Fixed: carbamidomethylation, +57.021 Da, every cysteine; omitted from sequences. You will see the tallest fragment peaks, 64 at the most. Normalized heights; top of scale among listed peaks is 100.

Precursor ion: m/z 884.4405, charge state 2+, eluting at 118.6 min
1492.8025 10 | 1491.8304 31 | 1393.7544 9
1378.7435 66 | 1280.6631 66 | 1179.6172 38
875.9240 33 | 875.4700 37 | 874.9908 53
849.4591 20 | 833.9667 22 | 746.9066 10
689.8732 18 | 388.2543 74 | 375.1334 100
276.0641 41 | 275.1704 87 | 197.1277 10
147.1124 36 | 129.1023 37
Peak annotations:
y7: 849.4591
y10 +SDK: 1179.6172
y11 +T: 1280.6631
y12 +L: 1393.7544
y13 +V: 1492.8025
y13++: 746.9066
b2 +CD: 276.0641
b3 +V: 375.1334
parent-NH3++: 875.9240
Ranked matches: {"CDVLTSDKSQLFAQR": 0.90}
Formula: C74H122N22O26S
Precursor error: +2.4 ppm
Source protein: Amino-acid ABC transporter-binding protein YhdW (yhdW, Q88NB5)

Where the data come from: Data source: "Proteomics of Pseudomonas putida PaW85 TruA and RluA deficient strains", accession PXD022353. Taxon: Pseudomonas putida KT2440. Sample details: strain: PaW85 (KT2440 isogenic); material: whole cells; genotype: wild type; medium: M9 glucose + casamino acids; time: mid-log phase. The peptides result from digestion with trypsin. For these measurements the instrument was LTQ Orbitrap XL.